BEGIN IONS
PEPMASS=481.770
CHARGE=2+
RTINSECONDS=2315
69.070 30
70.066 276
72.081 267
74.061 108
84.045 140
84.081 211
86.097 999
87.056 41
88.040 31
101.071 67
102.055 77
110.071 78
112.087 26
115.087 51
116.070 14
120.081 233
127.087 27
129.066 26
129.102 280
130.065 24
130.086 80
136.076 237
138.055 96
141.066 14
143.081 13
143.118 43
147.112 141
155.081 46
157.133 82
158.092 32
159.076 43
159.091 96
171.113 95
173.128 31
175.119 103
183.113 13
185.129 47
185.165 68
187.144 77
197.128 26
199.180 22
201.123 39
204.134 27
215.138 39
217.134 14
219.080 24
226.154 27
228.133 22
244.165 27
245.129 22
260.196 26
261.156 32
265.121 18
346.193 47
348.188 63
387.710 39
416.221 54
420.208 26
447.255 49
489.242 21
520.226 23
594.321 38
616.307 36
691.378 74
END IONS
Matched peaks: 86.097 -> Imm-L/I | 129.102 -> y1-H2O | 70.066 -> Imm-P | 72.081 -> Imm-V | 120.081 -> Imm-F | 84.081 -> Imm-K-NH3 | 147.112 -> y1 | 74.061 -> Imm-T | 171.113 -> b2 | 130.086 -> y1-NH3 | 691.378 -> y7 | 348.188 -> y4 | 416.221 -> y9-H2O^2 | 447.255 -> y5 | 346.193 -> y7^2 | 159.076 -> internal GT | 143.118 -> a2 | 387.710 -> y8-H2O^2 | 594.321 -> y6 | 261.156 -> y3 | 244.165 -> a3 | 204.134 -> y2 | 245.129 -> internal PF | 141.066 -> internal GT-H2O | 217.134 -> internal PF-CO
ID: IGTPFVSGGK (confidence 0.99)
Modified residues: none
Molecular formula: C44H71N11O13
Calculated monoisotopic mass: 961.5233 Da
Matched intensity: 63%
Order taken from the database: I1-G2

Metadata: Proteins were subjected to digestion with trypsin. The instrument was Q Exactive.